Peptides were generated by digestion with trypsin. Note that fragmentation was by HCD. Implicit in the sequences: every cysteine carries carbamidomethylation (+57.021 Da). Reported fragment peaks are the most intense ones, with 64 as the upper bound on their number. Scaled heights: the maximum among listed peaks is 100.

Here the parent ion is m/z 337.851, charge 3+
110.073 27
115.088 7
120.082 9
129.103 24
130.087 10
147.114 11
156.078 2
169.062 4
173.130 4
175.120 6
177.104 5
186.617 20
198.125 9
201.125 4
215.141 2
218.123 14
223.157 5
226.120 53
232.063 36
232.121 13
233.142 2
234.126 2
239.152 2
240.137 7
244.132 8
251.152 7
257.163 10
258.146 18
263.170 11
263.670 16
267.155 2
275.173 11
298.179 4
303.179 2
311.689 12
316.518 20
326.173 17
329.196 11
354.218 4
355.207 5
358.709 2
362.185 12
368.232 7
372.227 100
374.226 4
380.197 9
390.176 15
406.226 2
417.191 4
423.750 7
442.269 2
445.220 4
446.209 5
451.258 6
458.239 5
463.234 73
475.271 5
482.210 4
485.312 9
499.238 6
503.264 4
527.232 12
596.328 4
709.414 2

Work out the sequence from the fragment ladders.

For precursor m/z 337.851 and charge 3+: neutral mass 1010.531 Da.

y ions read from the C-terminal end; the starting point is water plus a proton (19.018):
y1 147.114: +128.096 = K
y2 275.173: +128.059 = Q
y3 372.227: +97.054 = P
y4 485.312: +113.085 = L/I
Remainder from the last y ion to MH+: 526.23 = unidentified residues

b ladder (N-terminus first), start = proton (1.007):
b(n) 390.176: +389.169 = unidentified residues
b(n) 527.232: +137.056 = H

What the steps support is {389.169}HLPQK; they leave the rest open. Read L as L or I.

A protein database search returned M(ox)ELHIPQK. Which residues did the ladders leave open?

389.169 = M(ox)EL (calculated 389.162)
The whole peptide comes to 1010.522 Da, against 1010.531 measured.

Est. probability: 0.99
Ion assignments:
- y1, 147.114
- y2, 275.173
- y3, 372.227
- y3++, 186.617
- y4, 485.312
- y5++, 311.689
- y6++, 368.232
- b3, 390.176
- b4, 527.232
- y1-H2O, 129.103
- y1-NH3, 130.087
- y2-H2O, 257.163
- y2-NH3, 258.146
- y3-H2O, 354.218
- y5-NH3++, 303.179
- y7-H2O++, 423.750
- b3-CH4SO, 326.173
- b4-CH4SO, 463.234
- a4, 499.238
- prec-CH4SO+++, 316.518
- internal ELH-H2O, 362.185
- internal ELH, 380.197
- immonium H, 110.073